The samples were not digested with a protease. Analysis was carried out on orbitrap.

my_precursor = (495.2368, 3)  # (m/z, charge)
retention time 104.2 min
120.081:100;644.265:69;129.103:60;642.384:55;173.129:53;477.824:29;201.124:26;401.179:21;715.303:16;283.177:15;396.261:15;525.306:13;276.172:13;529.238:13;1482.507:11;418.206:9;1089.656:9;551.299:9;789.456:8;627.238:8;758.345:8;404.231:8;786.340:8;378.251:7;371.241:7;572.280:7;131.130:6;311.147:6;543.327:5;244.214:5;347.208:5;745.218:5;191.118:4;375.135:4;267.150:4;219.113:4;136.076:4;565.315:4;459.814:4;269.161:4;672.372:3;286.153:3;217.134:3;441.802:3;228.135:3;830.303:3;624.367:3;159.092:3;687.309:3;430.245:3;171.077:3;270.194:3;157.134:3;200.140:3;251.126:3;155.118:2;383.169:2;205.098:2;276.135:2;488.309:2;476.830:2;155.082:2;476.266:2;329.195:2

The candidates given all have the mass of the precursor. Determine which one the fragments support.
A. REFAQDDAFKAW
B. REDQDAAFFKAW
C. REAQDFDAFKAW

Choice B (REDQDAAFFKAW). Matched b and y fragment ions: 5 for A, 10 for B and 5 for C.

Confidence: 0.99
Fragment assignments: 205.098 [y1]; 276.135 [y2]; 404.231 [y3]; 551.299 [y4]; 286.153 [b2]; 401.179 [b3]; 529.238 [b4]; 644.265 [b5]; 715.303 [b6]; 786.340 [b7]; 383.169 [b3-H2O]; 627.238 [b5-NH3]; 687.309 [a6]; 758.345 [a7]; 347.208 [internal FKA]; 120.081 [F immonium]; 159.092 [W immonium]